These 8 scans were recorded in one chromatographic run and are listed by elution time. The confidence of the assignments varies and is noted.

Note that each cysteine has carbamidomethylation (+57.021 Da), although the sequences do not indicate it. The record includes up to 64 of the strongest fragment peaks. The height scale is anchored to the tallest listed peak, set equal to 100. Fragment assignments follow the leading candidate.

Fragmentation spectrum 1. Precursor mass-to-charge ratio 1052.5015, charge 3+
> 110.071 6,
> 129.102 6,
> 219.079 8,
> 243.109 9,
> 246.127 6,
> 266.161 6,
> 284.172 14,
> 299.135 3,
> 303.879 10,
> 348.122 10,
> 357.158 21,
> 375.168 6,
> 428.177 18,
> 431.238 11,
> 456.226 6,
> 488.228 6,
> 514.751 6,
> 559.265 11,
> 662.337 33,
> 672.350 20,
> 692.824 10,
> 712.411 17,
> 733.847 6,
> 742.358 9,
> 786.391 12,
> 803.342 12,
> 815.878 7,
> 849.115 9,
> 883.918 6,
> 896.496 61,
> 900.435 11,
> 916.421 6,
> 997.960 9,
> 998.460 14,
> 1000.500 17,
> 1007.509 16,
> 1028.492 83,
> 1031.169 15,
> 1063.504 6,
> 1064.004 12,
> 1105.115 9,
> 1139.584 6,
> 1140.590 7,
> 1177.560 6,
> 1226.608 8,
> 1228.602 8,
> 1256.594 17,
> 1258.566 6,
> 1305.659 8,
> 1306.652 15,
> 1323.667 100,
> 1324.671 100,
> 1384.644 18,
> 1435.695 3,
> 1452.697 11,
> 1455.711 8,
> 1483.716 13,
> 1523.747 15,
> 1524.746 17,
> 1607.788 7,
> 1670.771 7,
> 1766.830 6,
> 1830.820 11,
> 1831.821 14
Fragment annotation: y2 = 284.172; y3 = 431.238; y6 = 712.411; y8 = 896.496; y10 = 1139.584; y11 = 1226.608; y12 = 1323.667; y12++ = 662.337; y13 = 1452.697; y14 = 1523.747; y15 = 1670.771; y19++ = 1063.504; b4 = 488.228; b5 = 559.265; b6 = 672.350; b7 = 786.391; b8 = 900.435; b9 = 1028.492; b9++ = 514.751; b11 = 1256.594; b12 = 1384.644; b12++ = 692.824; b13 = 1483.716; b13++ = 742.358; b14++ = 815.878; b16 = 1830.820; y1-H2O = 129.102; y2-H2O = 266.161; y12-H2O = 1305.659; y12-NH3 = 1306.652; b13-NH3++ = 733.847; b16-CH4SO = 1766.830; a9 = 1000.500; a13 = 1455.711; int. M(+15.99)A = 219.079; int. NQ = 243.109; int. PSN = 299.135; int. M(+15.99)AE = 348.122; int. QPM = 357.158; int. QVM(+15.99) = 375.168; int. EPSN = 428.177; int. PMQV = 456.226; immonium H = 110.071; y19++ isotope = 1064.004; y10 isotope = 1140.590; y12 isotope = 1324.671; y14 isotope = 1524.746; b16 isotope = 1831.821
Assignment: MREAALNNQPMQVM(+15.99)AEPSNEPSPALFHK as its M+2 isotope
Certainty: 99%

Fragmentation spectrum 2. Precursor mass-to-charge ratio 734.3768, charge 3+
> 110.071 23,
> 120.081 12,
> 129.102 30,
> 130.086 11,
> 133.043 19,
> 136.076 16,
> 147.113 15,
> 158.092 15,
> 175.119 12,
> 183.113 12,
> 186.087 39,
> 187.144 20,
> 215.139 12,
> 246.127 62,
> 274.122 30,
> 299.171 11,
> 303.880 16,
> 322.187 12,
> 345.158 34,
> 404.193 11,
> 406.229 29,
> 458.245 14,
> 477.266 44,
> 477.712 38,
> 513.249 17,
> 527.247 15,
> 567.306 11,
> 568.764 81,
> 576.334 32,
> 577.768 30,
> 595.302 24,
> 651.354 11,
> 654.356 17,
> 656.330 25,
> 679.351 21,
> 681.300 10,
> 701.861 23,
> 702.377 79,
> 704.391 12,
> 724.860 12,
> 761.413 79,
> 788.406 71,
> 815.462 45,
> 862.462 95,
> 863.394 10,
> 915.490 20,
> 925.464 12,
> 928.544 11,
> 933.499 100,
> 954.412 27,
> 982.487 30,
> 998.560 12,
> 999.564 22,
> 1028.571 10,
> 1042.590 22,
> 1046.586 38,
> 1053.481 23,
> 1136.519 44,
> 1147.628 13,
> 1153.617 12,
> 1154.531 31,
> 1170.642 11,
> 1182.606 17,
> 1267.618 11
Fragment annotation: y1 = 147.113; y4 = 406.229; y5 = 477.266; y6 = 576.334; y7 = 704.391; y8 = 761.413; y9 = 862.462; y10 = 933.499; y11 = 1046.586; y12 = 1147.628; b2 = 274.122; b3 = 345.158; b4 = 458.245; b5 = 595.302; b7++ = 404.193; b8 = 954.412; b8++ = 477.712; b9 = 1053.481; b9++ = 527.247; b10 = 1154.531; b10++ = 577.768; b11 = 1267.618; y1-H2O = 129.102; y1-NH3 = 130.086; y10-H2O = 915.490; y11-H2O = 1028.571; b10-H2O = 1136.519; b10-H2O++ = 568.764; a1 = 133.043; a2 = 246.127; a5 = 567.306; int. GQ-CO = 158.092; int. GQ = 186.087; int. TI-CO = 187.144; int. TI = 215.139; int. QVA = 299.171; int. AIH = 322.187; immonium H = 110.071
Assignment: CLAIHPDM(+15.99)VTIATGQVAGTTK as its M+1 isotope
Certainty: 98%

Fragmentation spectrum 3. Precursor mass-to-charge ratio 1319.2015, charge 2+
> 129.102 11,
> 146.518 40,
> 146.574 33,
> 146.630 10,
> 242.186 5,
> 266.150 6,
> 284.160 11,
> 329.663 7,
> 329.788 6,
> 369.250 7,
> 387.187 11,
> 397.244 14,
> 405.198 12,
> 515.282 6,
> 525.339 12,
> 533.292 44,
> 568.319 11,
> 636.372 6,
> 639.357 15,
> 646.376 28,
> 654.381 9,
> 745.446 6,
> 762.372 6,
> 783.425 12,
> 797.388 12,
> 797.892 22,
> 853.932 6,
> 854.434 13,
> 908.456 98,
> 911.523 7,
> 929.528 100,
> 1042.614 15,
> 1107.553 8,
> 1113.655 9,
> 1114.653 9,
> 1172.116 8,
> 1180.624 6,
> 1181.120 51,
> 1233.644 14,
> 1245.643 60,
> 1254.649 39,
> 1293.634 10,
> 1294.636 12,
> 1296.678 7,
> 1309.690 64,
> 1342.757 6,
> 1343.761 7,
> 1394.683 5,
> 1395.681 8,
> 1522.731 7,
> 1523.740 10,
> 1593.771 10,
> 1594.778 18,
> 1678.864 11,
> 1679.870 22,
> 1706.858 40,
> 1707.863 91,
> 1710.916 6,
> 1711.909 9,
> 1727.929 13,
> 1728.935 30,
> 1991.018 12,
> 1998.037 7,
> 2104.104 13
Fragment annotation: y3 = 405.198; y4 = 533.292; y5 = 646.376; y6 = 745.446; y8 = 929.528; y9 = 1042.614; y10 = 1113.655; y12 = 1342.757; y15 = 1727.929; b6 = 568.319; b7 = 639.357; b10 = 908.456; b12 = 1107.553; b13 = 1293.634; b14 = 1394.683; b15 = 1522.731; b16 = 1593.771; b16++ = 797.388; b17 = 1706.858; b17++ = 853.932; b23++ = 1180.624; y1-H2O = 129.102; y3-H2O = 387.187; y4-H2O = 515.282; y8-H2O = 911.523; y15-NH3 = 1710.916; b23-NH3++ = 1172.116; a17 = 1678.864; prec-NH3++ = 1309.690; int. IK = 242.186; int. PSV-H2O = 266.150; int. PSV = 284.160; int. LPSV = 397.244; int. PSVIK = 525.339; int. PSVIKE = 654.381; b16++ isotope = 797.892; b17++ isotope = 854.434; y10 isotope = 1114.653; b23++ isotope = 1181.120; b13 isotope = 1294.636; y12 isotope = 1343.761; b14 isotope = 1395.681; b15 isotope = 1523.740; b16 isotope = 1594.778; a17 isotope = 1679.870; b17 isotope = 1707.863; y15-NH3 isotope = 1711.909; y15 isotope = 1728.935
Assignment: AVGPSRAPGDQAWTQALPSVIKEEK as its M+2 isotope
Certainty: 99%

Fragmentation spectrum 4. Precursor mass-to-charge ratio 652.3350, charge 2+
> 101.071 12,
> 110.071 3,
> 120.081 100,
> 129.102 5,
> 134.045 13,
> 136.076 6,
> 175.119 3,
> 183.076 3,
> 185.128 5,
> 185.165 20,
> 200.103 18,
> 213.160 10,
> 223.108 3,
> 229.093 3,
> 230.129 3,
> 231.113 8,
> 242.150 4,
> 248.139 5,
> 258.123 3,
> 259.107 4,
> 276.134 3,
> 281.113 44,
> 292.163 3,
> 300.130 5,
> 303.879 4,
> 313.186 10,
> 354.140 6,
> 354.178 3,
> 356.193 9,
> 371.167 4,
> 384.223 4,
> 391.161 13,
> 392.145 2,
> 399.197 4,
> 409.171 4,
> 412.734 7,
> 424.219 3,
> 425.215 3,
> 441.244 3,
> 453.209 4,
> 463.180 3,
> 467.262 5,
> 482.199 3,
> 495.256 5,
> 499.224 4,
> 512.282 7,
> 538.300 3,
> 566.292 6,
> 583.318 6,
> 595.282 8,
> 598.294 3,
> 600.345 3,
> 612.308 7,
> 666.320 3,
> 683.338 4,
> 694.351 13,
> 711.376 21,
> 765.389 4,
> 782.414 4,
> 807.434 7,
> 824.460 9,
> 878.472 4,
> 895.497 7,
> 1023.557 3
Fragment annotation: y1 = 134.045; y2 = 281.113; y3 = 409.171; b2 = 213.160; b5 = 441.244; b6 = 512.282; b7 = 583.318; b8 = 711.376; b9 = 824.460; b10 = 895.497; b11 = 1023.557; y3-H2O = 391.161; y3-NH3 = 392.145; y4-NH3 = 463.180; b5-NH3 = 424.219; b6-NH3 = 495.256; b7-NH3 = 566.292; b8-NH3 = 694.351; b9-NH3 = 807.434; b10-NH3 = 878.472; a2 = 185.165; int. LA = 185.128; int. AQ = 200.103; int. GGN = 229.093; int. QL = 242.150; int. QF-CO = 248.139; int. QF = 276.134; int. GGNA = 300.130; int. AQL = 313.186; int. AAQL = 384.223; immonium Q = 101.071; immonium F = 120.081
Assignment: IVGGNAAQLAQFD
Certainty: 99%

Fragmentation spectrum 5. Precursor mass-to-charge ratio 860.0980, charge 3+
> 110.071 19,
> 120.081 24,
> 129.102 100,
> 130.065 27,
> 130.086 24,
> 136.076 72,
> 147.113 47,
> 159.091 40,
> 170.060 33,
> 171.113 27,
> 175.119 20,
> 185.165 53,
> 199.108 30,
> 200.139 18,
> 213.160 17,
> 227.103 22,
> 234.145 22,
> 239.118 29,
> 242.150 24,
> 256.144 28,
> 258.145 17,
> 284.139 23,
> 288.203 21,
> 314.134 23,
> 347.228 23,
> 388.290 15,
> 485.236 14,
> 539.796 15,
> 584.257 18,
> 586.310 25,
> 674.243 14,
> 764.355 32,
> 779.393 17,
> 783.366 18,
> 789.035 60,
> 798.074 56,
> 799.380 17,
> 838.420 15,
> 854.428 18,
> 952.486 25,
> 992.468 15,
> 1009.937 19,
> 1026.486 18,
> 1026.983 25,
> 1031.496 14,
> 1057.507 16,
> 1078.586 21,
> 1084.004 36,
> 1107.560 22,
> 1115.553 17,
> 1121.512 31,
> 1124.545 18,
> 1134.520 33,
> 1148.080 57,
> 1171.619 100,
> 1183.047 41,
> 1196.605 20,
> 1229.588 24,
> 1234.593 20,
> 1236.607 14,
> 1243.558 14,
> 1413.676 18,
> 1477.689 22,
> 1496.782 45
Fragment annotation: y1 = 147.113; y2 = 234.145; y3 = 347.228; y9 = 1078.586; y9++ = 539.796; y17++ = 1026.486; y18++ = 1084.004; y19++ = 1134.520; y20++ = 1183.047; y20+++ = 789.035; b2 = 213.160; y1-H2O = 129.102; y1-NH3 = 130.086; a2 = 185.165; int. PTD = 314.134; int. QNLE = 485.236; int. PTDMND = 674.243; immonium Y = 136.076; y17++ isotope = 1026.983
Assignment: IVPTDMNDQNLEEPSRYIDISK as its M+1 isotope
Certainty: 90%

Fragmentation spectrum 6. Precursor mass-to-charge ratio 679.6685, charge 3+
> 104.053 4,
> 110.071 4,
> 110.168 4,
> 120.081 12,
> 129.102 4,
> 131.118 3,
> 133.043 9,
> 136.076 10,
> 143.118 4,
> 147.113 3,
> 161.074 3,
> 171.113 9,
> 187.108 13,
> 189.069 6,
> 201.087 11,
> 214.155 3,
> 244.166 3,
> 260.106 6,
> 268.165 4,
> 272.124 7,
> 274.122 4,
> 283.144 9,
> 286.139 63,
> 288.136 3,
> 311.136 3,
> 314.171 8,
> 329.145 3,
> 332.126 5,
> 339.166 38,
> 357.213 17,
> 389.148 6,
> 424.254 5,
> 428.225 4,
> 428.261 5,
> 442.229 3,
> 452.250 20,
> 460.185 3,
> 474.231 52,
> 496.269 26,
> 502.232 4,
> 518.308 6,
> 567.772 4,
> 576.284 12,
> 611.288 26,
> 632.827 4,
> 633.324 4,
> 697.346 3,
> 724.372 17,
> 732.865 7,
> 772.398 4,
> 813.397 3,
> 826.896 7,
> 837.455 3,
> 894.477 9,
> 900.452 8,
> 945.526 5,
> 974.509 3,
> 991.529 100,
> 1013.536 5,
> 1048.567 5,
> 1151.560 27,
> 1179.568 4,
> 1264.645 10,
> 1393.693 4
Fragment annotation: y4 = 474.231; y5 = 611.288; y6 = 724.372; y7 = 837.455; y8 = 894.477; y9 = 991.529; y9++ = 496.269; y10 = 1151.560; y10++ = 576.284; y11 = 1264.645; y11++ = 632.827; y12 = 1393.693; y12++ = 697.346; y13++ = 732.865; y15++ = 826.896; b2 = 171.113; b3 = 286.139; b5 = 442.229; y9-NH3 = 974.509; y10-NH3++ = 567.772; a2 = 143.118; int. GM-CO = 161.074; int. GM = 189.069; int. AE = 201.087; int. GMA = 260.106; int. PGL = 268.165; int. GDV = 272.124; int. LC = 274.122; int. VGM = 288.136; int. AEL = 314.171; int. GDVG = 329.145; int. MAE = 332.126; int. GMAE = 389.148; int. PGLLH = 518.308; immonium M = 104.053; immonium H = 110.071; immonium C(cam) = 133.043; y11++ isotope = 633.324
Assignment: LGDVGMAELCPGLLHPS(+27.99)SR
Certainty: 45%
Other candidates: LGDVGMAELCPGLLHPSS(+27.99)R [45%]
Same sequence; the site is what is uncertain.

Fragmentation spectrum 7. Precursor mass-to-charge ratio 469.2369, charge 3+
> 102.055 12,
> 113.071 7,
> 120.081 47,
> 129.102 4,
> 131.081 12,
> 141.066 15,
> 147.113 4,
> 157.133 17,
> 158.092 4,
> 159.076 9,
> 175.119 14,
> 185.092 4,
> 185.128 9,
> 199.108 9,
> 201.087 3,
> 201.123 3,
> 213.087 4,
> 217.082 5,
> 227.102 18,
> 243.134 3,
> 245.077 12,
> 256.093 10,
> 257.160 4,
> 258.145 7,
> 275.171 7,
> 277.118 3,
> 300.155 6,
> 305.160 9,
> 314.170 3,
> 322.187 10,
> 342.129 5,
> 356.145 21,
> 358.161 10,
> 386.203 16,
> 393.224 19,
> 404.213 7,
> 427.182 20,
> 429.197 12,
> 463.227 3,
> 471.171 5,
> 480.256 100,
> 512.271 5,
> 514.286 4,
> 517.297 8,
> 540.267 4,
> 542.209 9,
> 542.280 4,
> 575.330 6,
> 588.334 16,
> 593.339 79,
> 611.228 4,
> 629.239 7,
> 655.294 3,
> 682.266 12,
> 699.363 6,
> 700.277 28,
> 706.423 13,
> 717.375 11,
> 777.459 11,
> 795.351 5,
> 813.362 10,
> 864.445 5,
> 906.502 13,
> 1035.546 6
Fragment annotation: y1 = 175.119; y2 = 322.187; y3 = 393.224; y4 = 480.256; y5 = 593.339; y6 = 706.423; y7 = 777.459; y8 = 906.502; y9 = 1035.546; b2 = 159.076; b6 = 629.239; b7 = 700.277; b8 = 813.362; y1-NH3 = 158.092; y2-NH3 = 305.160; y5-H2O = 575.330; b2-H2O = 141.066; b3-H2O = 256.093; b6-H2O = 611.228; b7-H2O = 682.266; b8-H2O = 795.351; a2 = 131.081; int. AI-CO = 157.133; int. DP-CO = 185.092; int. AI = 185.128; int. PE-CO = 199.108; int. EA = 201.087; int. LS = 201.123; int. DP = 213.087; int. TD = 217.082; int. PE = 227.102; int. EAI = 314.170; int. DPE = 342.129; int. PEE = 356.145; int. PEEA = 427.182; int. DPEE = 471.171; int. PEEAI = 540.267; immonium E = 102.055; immonium F = 120.081
Assignment: GTDPEEAILSAFR
Certainty: 99%

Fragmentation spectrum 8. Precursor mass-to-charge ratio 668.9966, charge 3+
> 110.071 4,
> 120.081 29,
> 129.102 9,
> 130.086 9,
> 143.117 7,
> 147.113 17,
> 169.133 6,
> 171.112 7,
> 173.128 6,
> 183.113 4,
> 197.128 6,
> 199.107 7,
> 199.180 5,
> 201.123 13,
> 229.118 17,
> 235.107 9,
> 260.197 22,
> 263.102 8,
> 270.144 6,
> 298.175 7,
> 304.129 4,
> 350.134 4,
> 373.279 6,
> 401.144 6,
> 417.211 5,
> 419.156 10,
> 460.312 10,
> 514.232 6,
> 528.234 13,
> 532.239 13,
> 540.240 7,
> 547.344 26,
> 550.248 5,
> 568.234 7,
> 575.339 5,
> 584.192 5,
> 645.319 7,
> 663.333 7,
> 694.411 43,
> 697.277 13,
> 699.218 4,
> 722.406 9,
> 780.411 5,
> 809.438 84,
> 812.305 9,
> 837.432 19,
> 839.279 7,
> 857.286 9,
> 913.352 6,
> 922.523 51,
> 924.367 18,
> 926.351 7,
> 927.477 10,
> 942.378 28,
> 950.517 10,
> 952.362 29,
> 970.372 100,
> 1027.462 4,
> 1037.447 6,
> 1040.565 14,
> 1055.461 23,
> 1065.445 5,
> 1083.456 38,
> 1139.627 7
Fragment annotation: y1 = 147.113; y2 = 260.197; y3 = 373.279; y4 = 460.312; y5 = 547.344; y6 = 694.411; y7 = 809.438; y8 = 922.523; b2 = 201.123; b5 = 568.234; b6 = 697.277; b7 = 812.305; b8 = 913.352; b9 = 970.372; b10 = 1083.456; y1-H2O = 129.102; y1-NH3 = 130.086; b2-H2O = 183.113; b9-H2O = 952.362; b10-H2O = 1065.445; a2 = 173.128; a5 = 540.240; a9 = 942.378; a10 = 1055.461; int. GI-CO = 143.117; int. GI = 171.112; int. LD = 229.118; int. FS = 235.107; int. DF = 263.102; int. DFS = 350.134; immonium H = 110.071; immonium F = 120.081
Assignment: ISDS(+27.99)HEDTGILDFSSLLK
Certainty: 60%
Other candidates: IS(+27.99)DSHEDTGILDFSSLLK [15%]; (+27.99)-ISDSHEDTGILDFSSLLK [10%]
Same sequence; the site is what is uncertain.

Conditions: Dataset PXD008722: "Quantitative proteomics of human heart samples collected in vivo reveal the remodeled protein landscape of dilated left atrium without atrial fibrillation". organism=Homo sapiens. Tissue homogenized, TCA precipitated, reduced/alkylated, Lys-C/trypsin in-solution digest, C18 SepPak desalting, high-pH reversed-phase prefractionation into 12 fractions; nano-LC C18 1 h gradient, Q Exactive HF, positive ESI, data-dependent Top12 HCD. Recorded for this sample: material: right atrium biopsy; clinical group: mitral valve regurgitation; fraction: 1. Digestion enzyme: trypsin. The experiment used HCD for fragmentation.